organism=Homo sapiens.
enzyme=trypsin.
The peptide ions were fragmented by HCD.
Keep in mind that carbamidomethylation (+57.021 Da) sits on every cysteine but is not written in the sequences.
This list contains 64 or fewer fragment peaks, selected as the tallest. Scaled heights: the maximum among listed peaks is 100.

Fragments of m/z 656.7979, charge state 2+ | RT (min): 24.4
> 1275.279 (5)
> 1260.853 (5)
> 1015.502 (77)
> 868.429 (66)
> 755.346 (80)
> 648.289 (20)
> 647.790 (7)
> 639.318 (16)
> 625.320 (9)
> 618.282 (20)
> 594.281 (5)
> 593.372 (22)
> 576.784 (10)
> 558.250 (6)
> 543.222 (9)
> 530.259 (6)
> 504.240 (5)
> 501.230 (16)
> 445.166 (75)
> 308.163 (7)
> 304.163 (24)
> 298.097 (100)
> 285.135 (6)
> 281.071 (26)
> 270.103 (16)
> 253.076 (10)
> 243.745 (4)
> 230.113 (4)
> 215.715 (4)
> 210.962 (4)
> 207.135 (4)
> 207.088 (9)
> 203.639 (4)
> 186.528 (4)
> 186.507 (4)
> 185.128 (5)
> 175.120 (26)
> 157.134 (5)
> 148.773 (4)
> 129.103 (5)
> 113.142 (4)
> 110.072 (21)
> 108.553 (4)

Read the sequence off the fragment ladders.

With m/z 656.7979 and charge 2+, the precursor has a neutral mass of 1311.581 Da.

y series, read from the C-terminus, beginning at water plus a proton (19.018):
y1 175.120: +156.102 = R
y2 304.163: +129.043 = E
y4 504.240: +200.077 = maybe A + E; order not shown
y5 618.282: +114.042 = N
y6 755.346: +137.064 = H
y7 868.429: +113.083 = L/I
y8 1015.502: +147.073 = F
The whole peptide (MH+) lies 297.09 above the last y ion, matching maybe C(+57.02) + H; order not shown

b-ion ladder, read starting at the N-terminus, from a single proton (1.007):
b2 298.097: +297.090 = maybe C(+57.02) + H; order not shown
b3 445.166: +147.069 = F
b4 558.250: +113.084 = L/I

Sequence with mass gaps: {297.090}FLHN{200.077}ER. Any L could be I.

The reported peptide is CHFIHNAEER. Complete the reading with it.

Gap 297.090 -> C[+57.0215]H (297.090)
Gap 200.077 -> AE (200.080)
Its calculated mass is 1311.578 Da, and the precursor gives 1311.581.

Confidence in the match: very strong
Peaks accounted for:
* 298.097 = b2
* 755.346 = y6
* 1015.502 = y8
* 445.166 = b3
* 868.429 = y7
* 175.120 = y1
* 304.163 = y2
* 110.072 = imm. H
* 618.282 = y5
* 648.289 = parent-NH3²⁺
* 270.103 = a2
* 576.784 = y9²⁺
* 647.790 = parent-H2O²⁺
* 558.250 = b4
* 285.135 = internal HF
* 530.259 = a4
* 504.240 = y4